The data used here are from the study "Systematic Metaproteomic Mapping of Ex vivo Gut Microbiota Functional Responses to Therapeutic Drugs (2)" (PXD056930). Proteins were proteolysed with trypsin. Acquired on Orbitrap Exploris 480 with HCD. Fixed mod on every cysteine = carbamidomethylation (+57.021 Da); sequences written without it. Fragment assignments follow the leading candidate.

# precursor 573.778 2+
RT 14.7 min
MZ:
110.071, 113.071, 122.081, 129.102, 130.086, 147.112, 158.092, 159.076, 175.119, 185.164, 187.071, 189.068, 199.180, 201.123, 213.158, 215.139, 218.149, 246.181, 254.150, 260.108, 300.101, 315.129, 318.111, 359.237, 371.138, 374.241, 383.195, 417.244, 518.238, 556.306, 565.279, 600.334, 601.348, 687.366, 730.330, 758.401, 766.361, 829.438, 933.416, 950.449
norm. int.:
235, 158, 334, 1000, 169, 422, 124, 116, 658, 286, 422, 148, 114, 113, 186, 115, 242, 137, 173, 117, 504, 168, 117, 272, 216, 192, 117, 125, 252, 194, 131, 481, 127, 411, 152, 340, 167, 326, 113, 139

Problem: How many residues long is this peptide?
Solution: Its length is 12 residues.

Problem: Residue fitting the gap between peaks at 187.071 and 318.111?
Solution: The step is 131.040; methionine (M) has residue mass 131.040 and matches it.

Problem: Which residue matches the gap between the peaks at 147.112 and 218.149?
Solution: The separation is 71.037, consistent with alanine (A) at residue mass 71.037.

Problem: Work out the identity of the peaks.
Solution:
129.102,y1-H2O
130.086,y1-NH3
147.112,y1
159.076,a2
187.071,b2
189.068,GM internal
201.123,y2-NH3
218.149,y2
300.101,b3-H2O
318.111,b3
371.138,b4-H2O
374.241,y4
600.334,y6
687.366,y7
758.401,y8
829.438,y9

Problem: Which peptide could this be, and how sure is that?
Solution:
* EGMAASPEGVAK (0.99)